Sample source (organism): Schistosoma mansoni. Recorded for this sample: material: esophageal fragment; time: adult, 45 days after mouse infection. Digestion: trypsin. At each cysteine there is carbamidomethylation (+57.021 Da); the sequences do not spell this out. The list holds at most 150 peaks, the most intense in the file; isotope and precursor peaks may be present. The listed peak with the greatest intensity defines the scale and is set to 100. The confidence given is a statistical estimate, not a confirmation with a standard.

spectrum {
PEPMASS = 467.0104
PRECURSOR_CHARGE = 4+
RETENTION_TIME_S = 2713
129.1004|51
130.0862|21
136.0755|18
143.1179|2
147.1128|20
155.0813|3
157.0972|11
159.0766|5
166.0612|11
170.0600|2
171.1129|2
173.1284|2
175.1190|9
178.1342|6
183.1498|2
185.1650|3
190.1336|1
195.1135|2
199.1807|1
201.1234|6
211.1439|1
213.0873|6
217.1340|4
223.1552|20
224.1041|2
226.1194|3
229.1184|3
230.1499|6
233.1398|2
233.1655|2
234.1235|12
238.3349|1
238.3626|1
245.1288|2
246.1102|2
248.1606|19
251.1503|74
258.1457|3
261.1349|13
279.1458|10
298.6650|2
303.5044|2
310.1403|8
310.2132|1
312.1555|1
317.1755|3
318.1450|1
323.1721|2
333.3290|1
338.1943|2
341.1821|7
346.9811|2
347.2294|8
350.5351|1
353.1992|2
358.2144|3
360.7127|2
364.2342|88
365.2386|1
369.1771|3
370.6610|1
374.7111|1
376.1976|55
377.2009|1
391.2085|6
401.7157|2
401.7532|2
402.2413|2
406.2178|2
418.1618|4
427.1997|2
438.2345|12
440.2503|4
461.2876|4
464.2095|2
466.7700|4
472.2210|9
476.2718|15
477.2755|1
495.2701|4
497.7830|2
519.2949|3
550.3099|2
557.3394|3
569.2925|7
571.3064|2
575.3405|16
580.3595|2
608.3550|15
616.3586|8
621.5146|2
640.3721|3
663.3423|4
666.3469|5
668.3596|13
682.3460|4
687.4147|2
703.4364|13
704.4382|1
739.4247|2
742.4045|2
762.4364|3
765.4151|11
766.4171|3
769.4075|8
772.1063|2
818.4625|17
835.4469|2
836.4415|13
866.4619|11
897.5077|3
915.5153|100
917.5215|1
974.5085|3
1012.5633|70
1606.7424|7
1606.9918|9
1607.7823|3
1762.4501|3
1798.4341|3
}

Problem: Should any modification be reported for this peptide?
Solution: No, there is none to report.

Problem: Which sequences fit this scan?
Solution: {"IHIPFTGSPPDKVEVTK": "99%"}

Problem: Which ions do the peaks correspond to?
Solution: y1-NH3 (130.0862), y1 (147.1128), int TG (159.0766), int VT-CO (173.1284), int IP-CO (183.1498), int PP (195.1135), int VT (201.1234), int IP (211.1439), int PD (213.0873), int PF-CO (217.1340), a2 (223.1552), int VE (229.1184), y2-H2O (230.1499), b2-H2O (233.1398), int PF (245.1288), int TGS (246.1102), y2 (248.1606), b2 (251.1503), int PPD (310.1403), y9^3+ (338.1943), int PDK (341.1821), y3 (347.2294), int IPF (358.2144), b3 (364.2342), b3 isotope (365.2386), b7-H2O^2+ (374.7111), int PPDK (438.2345), int PDKV (440.2503), b4 (461.2876), y4 (476.2718), y4 isotope (477.2755), int HIPF (495.2701), y9-H2O^2+ (497.7830), int PDKVE (569.2925), y5 (575.3405), a5 (580.3595), b5 (608.3550), int PPDKVE (666.3469), int PDKVEV (668.3596), y6 (703.4364), y6 isotope (704.4382), y7 (818.4625), b8-H2O (835.4469), y8-H2O (897.5077), y8 (915.5153), y9 (1012.5633)

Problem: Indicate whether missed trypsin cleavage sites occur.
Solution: 1 in total, after K12.

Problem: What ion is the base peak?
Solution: The ion y8 accounts for m/z 915.5153: the last 8 residues (PDKVEVTK), charge 1+.

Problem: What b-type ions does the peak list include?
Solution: b2, b3, b4 and b5.